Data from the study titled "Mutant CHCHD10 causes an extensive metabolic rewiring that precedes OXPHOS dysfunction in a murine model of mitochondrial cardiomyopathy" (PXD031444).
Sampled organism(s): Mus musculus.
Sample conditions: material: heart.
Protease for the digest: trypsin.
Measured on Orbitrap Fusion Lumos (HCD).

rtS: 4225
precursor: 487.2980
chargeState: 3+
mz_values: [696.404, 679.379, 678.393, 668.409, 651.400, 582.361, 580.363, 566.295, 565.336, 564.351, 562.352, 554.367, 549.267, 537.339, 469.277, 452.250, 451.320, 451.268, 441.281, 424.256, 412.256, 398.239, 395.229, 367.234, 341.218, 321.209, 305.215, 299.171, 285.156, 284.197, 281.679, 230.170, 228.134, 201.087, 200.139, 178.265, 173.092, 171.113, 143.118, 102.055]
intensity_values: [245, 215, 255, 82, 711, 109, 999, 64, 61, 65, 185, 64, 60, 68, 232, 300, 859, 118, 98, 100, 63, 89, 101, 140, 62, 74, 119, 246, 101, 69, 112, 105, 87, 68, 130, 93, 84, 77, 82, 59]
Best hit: QGLLGINIAEK(tmtpro) - almost certain
Calculated mass: 1458.8731 Da | Precursor error: -0.6 ppm | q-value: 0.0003 | Source protein: Long-chain specific acyl-CoA dehydrogenase, mitochondrial (Acadl, P51174) | Species: Mus musculus | Residues whose order the peaks leave open: Q1-L3
Ion assignments: 102.055 -> imm E | 143.118 -> internal GL-CO | 171.113 -> internal GL | 173.092 -> internal AE-CO | 200.139 -> internal IN-CO | 201.087 -> internal AE | 228.134 -> internal IN | 281.679 -> y2-H2O(2+) | 284.197 -> internal GLL | 285.156 -> internal GIN | 299.171 -> b3 | 305.215 -> intact tag | 341.218 -> internal INI | 395.229 -> b4-NH3 | 398.239 -> internal LGIN | 412.256 -> b4 | 441.281 -> a5 | 451.268 -> b5-H2O | 451.320 -> y1 | 452.250 -> b5-NH3 | 469.277 -> b5 | 554.367 -> a6 | 562.352 -> y2-H2O | 564.351 -> b6-H2O | 565.336 -> b6-NH3 | 580.363 -> y2 | 582.361 -> b6 | 651.400 -> y3 | 668.409 -> a7 | 678.393 -> b7-H2O | 679.379 -> b7-NH3 | 696.404 -> b7